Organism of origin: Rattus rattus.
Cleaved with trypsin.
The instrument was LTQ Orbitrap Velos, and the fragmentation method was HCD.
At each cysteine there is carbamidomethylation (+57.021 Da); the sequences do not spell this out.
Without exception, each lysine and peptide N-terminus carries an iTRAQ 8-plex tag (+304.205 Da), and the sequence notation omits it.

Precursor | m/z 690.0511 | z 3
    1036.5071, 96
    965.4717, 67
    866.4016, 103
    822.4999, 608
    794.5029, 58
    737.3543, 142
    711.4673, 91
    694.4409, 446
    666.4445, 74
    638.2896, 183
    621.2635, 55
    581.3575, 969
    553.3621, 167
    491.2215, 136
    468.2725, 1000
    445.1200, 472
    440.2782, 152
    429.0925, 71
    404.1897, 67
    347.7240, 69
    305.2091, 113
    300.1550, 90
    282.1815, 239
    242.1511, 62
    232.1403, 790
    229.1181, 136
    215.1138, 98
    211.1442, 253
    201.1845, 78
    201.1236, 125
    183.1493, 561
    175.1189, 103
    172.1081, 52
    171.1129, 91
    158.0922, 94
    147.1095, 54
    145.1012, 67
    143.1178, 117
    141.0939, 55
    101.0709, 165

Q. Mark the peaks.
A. 468.2725 [b1]; 581.3575 [b2]; 232.1403 [y2]; 822.4999 [b4]; 183.1493 [internal-PI-CO]; 694.4409 [b3]; 211.1442 [internal-PI]; 282.1815 [internal-PIA]; 638.2896 [y6]; 553.3621 [a2]; 101.0709 [imm(Q)]; 440.2782 [a1]; 737.3543 [y7]; 491.2215 [y5]; 229.1181 [internal-VE]; 201.1236 [internal-VE-CO]; 143.1178 [internal-AV-CO]; 305.2091 [whole tag]; 866.4016 [y8]; 175.1189 [y1]; 215.1138 [y2-NH3]; 1036.5071 [y10]; 158.0922 [y1-NH3]; 171.1129 [internal-AV]; 300.1550 [internal-AVE]; 666.4445 [a3]; 404.1897 [y4]; 965.4717 [y9]; 242.1511 [internal-LQ]; 794.5029 [a4]; 621.2635 [y6-NH3]

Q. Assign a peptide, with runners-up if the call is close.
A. YLLQPIAVEVFSGDGR
Probability: 99%
Also possible: none

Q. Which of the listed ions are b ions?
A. b1, b2, b3 and b4.

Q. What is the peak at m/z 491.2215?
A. mz=491.2215; ion=y5; description=the last 5 residues (SGDGR), charge 1+

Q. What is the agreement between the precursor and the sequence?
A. Calculation gives m/z 690.0509, hence an error of +0.4 ppm.